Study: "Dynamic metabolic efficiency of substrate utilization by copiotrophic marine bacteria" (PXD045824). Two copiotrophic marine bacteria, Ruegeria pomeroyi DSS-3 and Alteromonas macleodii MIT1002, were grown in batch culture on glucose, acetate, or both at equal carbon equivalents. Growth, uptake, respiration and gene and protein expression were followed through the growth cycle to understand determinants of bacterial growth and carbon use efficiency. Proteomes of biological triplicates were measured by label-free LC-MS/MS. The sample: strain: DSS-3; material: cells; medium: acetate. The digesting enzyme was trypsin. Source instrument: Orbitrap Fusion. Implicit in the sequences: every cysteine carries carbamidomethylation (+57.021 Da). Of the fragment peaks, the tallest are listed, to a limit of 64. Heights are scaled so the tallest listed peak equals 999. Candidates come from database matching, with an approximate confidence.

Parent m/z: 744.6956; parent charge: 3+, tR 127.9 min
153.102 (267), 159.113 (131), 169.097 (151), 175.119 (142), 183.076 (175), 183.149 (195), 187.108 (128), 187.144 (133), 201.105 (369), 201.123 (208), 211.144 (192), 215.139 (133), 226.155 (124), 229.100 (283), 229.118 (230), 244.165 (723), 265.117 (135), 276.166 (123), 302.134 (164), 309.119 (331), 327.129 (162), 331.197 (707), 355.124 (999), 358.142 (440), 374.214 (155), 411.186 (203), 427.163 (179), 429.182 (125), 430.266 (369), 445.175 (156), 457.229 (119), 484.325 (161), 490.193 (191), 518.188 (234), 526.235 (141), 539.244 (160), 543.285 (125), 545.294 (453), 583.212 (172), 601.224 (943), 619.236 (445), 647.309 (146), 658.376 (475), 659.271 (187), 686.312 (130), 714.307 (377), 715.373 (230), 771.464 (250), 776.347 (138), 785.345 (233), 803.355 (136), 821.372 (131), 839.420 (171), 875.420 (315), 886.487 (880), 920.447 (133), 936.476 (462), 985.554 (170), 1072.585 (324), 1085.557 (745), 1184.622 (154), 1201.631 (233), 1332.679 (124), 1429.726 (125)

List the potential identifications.
[-17.0265]-QAGDYTLAPMESVDLIDVSPK
Conf.: very high
Not ruled out: none close

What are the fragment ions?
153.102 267 ?
159.113 131 internal SV-CO
169.097 151 internal AP
175.119 142 ?
183.076 175 b2
183.149 195 ?
187.108 128 internal SV
187.144 133 internal TL-CO
201.105 369 internal PM-CO
201.123 208 internal DL-CO
211.144 192 ?
215.139 133 internal TL
226.155 124 y2-H2O
229.100 283 internal PM
229.118 230 internal DL
244.165 723 y2
265.117 135 internal YT
276.166 123 ?
302.134 164 internal SVD
309.119 331 ?
327.129 162 a4
331.197 707 y3
355.124 999 b4
358.142 440 internal PME
374.214 155 ?
411.186 203 ?
427.163 179 ?
429.182 125 internal APME
430.266 369 y4
445.175 156 internal PMES
457.229 119 internal DLID
484.325 161 ?
490.193 191 a5
518.188 234 b5
526.235 141 ?
539.244 160 ?
543.285 125 ?
545.294 453 y5
583.212 172 ?
601.224 943 b6-H2O
619.236 445 b6
647.309 146 ?
658.376 475 y6
659.271 187 internal PMESVD
686.312 130 ?
714.307 377 b7-H2O
715.373 230 y13++
771.464 250 y7
776.347 138 ?
785.345 233 b8-H2O
803.355 136 b8
821.372 131 ?
839.420 171 ?
875.420 315 ?
886.487 880 y8
920.447 133 ?
936.476 462 ?
985.554 170 y9
1072.585 324 y10
1085.557 745 ?
1184.622 154 ?
1201.631 233 y11
1332.679 124 y12
1429.726 125 y13

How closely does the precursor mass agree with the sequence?
Error -0.8 ppm vs. calculated m/z 744.6962.

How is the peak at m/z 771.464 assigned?
The annotation at m/z 771.464 is y7, which stands for the last 7 residues (LIDVSPK), charge 1+.